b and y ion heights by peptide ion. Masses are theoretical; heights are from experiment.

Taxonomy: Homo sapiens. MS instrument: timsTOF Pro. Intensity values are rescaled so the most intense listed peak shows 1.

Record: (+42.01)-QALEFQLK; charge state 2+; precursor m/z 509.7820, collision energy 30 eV
242.114, 0.97 b2
260.197, 0.05 y2
355.198, 0.83 b3
484.240, 0.63 b4
664.366, 1.00 y5
777.451, 0.52 y6
848.488, 0.89 y7

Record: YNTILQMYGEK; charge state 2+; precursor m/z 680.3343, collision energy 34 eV
278.114, 0.54 b2
333.177, 0.48 y3
379.161, 0.68 b3
492.245, 0.41 b4
496.240, 1.00 y4
627.281, 0.33 y5
733.388, 0.26 b6
755.339, 0.79 y6
864.428, 0.37 b7
868.423, 0.53 y7
981.507, 0.46 y8
1082.555, 0.42 y9
1196.598, 0.32 y10

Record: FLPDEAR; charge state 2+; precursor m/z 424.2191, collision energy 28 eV
246.156, 0.63 y2
375.199, 0.35 y3
490.226, 0.86 y4
587.278, 1.00 y5
700.362, 0.27 y6

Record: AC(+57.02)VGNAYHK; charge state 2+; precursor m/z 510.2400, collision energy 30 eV
284.172, 0.70 y2
447.235, 0.33 y3
518.272, 0.40 y4
573.245, 0.44 b6
689.337, 1.00 y6
788.405, 0.41 y7

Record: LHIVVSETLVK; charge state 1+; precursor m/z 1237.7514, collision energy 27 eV
251.150, 0.44 b2
364.234, 0.47 b3
562.371, 0.14 b5
589.356, 0.41 y5
775.456, 0.45 y7
874.524, 0.36 y8
992.578, 1.00 b9
1091.646, 0.45 b10

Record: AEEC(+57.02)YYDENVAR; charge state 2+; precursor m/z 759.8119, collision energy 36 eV
330.130, 0.75 b3
459.267, 0.79 y4
490.160, 0.45 b4
588.310, 0.52 y5
653.224, 0.50 b5
703.337, 1.00 y6
866.400, 0.66 y7
1029.464, 0.75 y8
1060.356, 0.61 b8
1189.494, 0.68 y9

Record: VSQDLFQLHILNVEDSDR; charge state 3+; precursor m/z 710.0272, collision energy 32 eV
430.193, 0.27 b4
492.205, 0.39 y4
543.277, 0.33 b5
599.297, 0.81 y10²⁺
621.247, 0.49 y5
704.883, 0.60 b12²⁺
719.868, 0.61 y12²⁺
720.316, 0.57 y6
793.402, 1.00 y13²⁺
834.359, 0.61 y7
907.458, 0.44 y15²⁺
947.443, 0.45 y8
971.487, 0.54 y16²⁺
977.481, 0.58 b17²⁺
1015.003, 0.69 y17²⁺
1060.527, 0.31 y9
1197.586, 0.05 y10

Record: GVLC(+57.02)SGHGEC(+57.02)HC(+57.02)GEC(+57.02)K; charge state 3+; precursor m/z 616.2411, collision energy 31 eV
436.186, 0.51 y3
493.208, 0.33 y4
568.700, 0.52 y9²⁺
637.229, 1.00 y10²⁺
653.238, 0.36 y5
665.740, 0.50 y11²⁺
709.256, 0.64 y12²⁺
711.324, 0.30 b7
768.346, 0.34 b8
789.271, 0.44 y13²⁺
790.297, 0.31 y6
845.813, 0.53 y14²⁺
850.805, 0.68 b15²⁺
897.388, 0.71 b9
950.328, 0.27 y7
1079.370, 0.11 y8
1136.392, 0.22 y9
1330.472, 0.10 y11

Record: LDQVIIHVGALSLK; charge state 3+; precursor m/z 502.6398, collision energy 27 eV
260.197, 0.61 y2
357.177, 0.55 b3
412.753, 0.76 y8²⁺
456.245, 0.84 b4
469.295, 0.53 y9²⁺
569.329, 0.53 b5
575.371, 0.41 y11²⁺
588.372, 0.35 y6
639.401, 0.66 y12²⁺
687.440, 0.69 y7
696.914, 0.68 y13²⁺
819.472, 0.45 b7
824.499, 1.00 y8
918.541, 0.41 b8
937.583, 0.74 y9
1046.599, 0.41 b10
1050.667, 0.25 y10

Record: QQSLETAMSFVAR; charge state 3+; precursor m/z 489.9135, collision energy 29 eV
246.156, 0.49 y2
257.124, 0.42 b2
344.156, 0.25 b3
345.224, 0.51 y3
457.241, 0.31 b4
492.293, 0.27 y4
579.325, 0.96 y5
586.283, 0.44 b5
670.337, 0.60 y12²⁺
687.331, 0.35 b6
710.365, 1.00 y6
758.368, 0.20 b7
781.403, 0.33 y7
882.450, 0.19 y8
1011.493, 0.35 y9

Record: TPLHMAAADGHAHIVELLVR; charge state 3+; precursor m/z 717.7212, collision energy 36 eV
489.808, 1.00 y8²⁺
500.355, 0.56 y4
525.327, 0.42 y9²⁺
580.291, 0.28 b5
651.328, 0.26 b6
715.399, 0.54 y13²⁺
728.466, 0.55 y6
750.918, 0.75 y14²⁺
786.436, 0.51 y15²⁺
826.404, 0.31 b16²⁺
841.551, 0.54 y7
851.956, 0.49 y16²⁺
977.028, 0.57 y18²⁺
978.609, 0.27 y8
1049.647, 0.36 y9
1173.547, 0.44 b12

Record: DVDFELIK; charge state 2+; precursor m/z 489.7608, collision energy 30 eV
260.197, 0.26 y2
330.130, 0.30 b3
373.281, 0.36 y3
502.324, 0.58 y4
649.392, 0.68 y5
764.419, 1.00 y6